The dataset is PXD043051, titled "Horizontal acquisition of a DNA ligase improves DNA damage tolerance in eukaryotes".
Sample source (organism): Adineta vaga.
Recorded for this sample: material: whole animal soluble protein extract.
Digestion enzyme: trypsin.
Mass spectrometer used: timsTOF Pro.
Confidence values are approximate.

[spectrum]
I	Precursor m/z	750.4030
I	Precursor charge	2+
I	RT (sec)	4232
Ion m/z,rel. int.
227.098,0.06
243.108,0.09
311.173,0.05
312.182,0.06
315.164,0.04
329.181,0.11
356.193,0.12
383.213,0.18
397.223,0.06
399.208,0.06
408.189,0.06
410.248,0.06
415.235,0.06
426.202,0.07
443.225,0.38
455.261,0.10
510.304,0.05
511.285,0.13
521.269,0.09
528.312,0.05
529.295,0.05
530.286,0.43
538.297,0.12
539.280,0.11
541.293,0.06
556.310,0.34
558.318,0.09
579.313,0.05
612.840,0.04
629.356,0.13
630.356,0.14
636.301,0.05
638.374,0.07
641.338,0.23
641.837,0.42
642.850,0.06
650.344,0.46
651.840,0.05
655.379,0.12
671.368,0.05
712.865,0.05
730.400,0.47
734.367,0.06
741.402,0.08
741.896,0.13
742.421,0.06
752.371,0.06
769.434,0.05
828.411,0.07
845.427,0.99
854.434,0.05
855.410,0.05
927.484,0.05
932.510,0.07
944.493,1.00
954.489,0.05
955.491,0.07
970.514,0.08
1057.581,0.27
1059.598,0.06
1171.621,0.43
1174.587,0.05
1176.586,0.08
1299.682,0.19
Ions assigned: int QN 243.108 | b3-H2O 311.173 | y2 312.182 | b3 329.181 | int QNI 356.193 | y3 383.213 | b4-NH3 426.202 | b4 443.225 | int VQNI 455.261 | a5 528.312 | y9²⁺ 529.295 | y4 530.286 | b5-H2O 538.297 | b5-NH3 539.280 | b5 556.310 | y5 629.356 | y11-H2O²⁺ 641.338 | y11-NH3²⁺ 641.837 | y11²⁺ 650.344 | b6 655.379 | y6 730.400 | prec-H2O²⁺ 741.402 | prec-NH3²⁺ 741.896 | y7 845.427 | b8-NH3 854.434 | y8 944.493 | b9 970.514 | y9 1057.581 | y10 1171.621 | y11 1299.682
Ranked matches:
1) TVQNIVDTVFAHR	99%
Formula: C66H106N20O20 | Precursor error: +1.5 ppm | Intensity explained: 77% | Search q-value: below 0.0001 | From protein: Innexin (inx, A0A813U2V5) | Position in protein: 645-657 | Observed mass: 1498.791 Da | Residues the ladder does not order: T1-V2, H12-R13